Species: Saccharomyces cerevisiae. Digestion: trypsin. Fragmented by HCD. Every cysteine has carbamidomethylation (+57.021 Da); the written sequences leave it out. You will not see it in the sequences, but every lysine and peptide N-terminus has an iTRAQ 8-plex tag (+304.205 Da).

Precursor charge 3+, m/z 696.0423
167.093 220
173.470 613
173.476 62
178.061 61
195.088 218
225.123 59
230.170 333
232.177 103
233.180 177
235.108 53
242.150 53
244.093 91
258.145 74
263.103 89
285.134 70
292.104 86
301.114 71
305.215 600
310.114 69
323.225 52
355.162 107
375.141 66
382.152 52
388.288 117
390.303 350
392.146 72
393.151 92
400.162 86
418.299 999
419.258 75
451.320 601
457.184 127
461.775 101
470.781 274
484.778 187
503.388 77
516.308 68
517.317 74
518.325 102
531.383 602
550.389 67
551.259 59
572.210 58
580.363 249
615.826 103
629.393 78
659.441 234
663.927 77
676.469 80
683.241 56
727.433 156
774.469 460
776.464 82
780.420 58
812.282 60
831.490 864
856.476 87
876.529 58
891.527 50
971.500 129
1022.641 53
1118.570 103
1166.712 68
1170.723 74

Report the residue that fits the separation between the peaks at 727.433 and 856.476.
With a residue mass of 129.043, glutamate (E) matches the gap of 129.043.

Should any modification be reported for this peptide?
No modifications to list.

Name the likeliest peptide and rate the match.
LLQDGHFDEFEK (secure)

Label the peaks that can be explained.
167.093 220 internal-GH-CO
173.470 613 unknown
173.476 62 unknown
178.061 61 unknown
195.088 218 internal-GH
225.123 59 unknown
230.170 333 unknown
232.177 103 unknown
233.180 177 unknown
235.108 53 internal-FD-CO
242.150 53 internal-LQ
244.093 91 internal-QD
258.145 74 unknown
263.103 89 internal-FD
285.134 70 internal-HF
292.104 86 unknown
301.114 71 internal-QDG
305.215 600 intact tag
310.114 69 internal-DGH
323.225 52 unknown
355.162 107 unknown
375.141 66 unknown
382.152 52 unknown
388.288 117 unknown
390.303 350 a1
392.146 72 internal-FDE
393.151 92 unknown
400.162 86 internal-HFD
418.299 999 b1
419.258 75 unknown
451.320 601 y1
457.184 127 internal-DGHF
461.775 101 unknown
470.781 274 unknown
484.778 187 b6++
503.388 77 a2
516.308 68 unknown
517.317 74 unknown
518.325 102 unknown
531.383 602 b2
550.389 67 unknown
551.259 59 unknown
572.210 58 unknown
580.363 249 y2
615.826 103 b8++
629.393 78 unknown
659.441 234 b3
663.927 77 unknown
676.469 80 unknown
683.241 56 unknown
727.433 156 y3
774.469 460 b4
776.464 82 unknown
780.420 58 unknown
812.282 60 unknown
831.490 864 b5
856.476 87 y4
876.529 58 unknown
891.527 50 unknown
971.500 129 y5
1022.641 53 unknown
1118.570 103 y6
1166.712 68 unknown
1170.723 74 unknown